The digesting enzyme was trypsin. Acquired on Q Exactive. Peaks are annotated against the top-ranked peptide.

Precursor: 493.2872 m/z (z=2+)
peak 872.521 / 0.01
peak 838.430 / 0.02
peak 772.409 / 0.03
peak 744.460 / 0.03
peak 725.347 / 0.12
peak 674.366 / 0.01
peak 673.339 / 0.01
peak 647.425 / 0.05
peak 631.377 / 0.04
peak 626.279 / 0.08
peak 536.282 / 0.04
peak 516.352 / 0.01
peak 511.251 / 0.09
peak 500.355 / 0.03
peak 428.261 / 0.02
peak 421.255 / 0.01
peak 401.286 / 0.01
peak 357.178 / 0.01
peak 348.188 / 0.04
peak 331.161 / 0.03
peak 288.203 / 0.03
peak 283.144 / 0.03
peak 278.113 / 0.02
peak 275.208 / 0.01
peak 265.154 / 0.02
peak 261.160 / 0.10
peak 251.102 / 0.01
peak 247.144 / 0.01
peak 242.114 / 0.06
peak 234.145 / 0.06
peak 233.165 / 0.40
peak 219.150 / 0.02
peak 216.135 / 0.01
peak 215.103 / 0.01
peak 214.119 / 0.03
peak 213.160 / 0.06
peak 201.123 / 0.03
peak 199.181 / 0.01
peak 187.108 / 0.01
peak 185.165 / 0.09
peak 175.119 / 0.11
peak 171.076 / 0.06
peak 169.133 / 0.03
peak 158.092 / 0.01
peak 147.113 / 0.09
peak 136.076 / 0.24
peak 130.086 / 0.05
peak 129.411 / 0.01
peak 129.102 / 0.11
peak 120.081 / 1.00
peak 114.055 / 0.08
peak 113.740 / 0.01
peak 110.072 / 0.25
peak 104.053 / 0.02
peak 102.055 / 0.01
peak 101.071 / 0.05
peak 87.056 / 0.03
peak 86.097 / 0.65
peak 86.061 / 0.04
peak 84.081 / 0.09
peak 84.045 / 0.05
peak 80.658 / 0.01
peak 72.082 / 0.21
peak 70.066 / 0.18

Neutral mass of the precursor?
Applying (m/z − 1.00728) × 2 yields 984.560 Da.

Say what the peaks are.
imm(Q-NH3) = 84.045, imm(K-NH3) = 84.081, a1 = 86.061, imm(L/I) = 86.097, imm(Q) = 101.071, b1 = 114.055, y1-H2O = 129.102, y1-NH3 = 130.086, y1 = 147.113, b2 = 171.076, a3 = 214.119, b3 = 242.114, y2 = 275.208, internal LDQ = 357.178, y4 = 516.352, y5 = 631.377, y6 = 744.460, y8 = 872.521

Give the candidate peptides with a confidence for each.
(+42.01)-AGALDQLKK
P(correct): 99%
Not ruled out: none found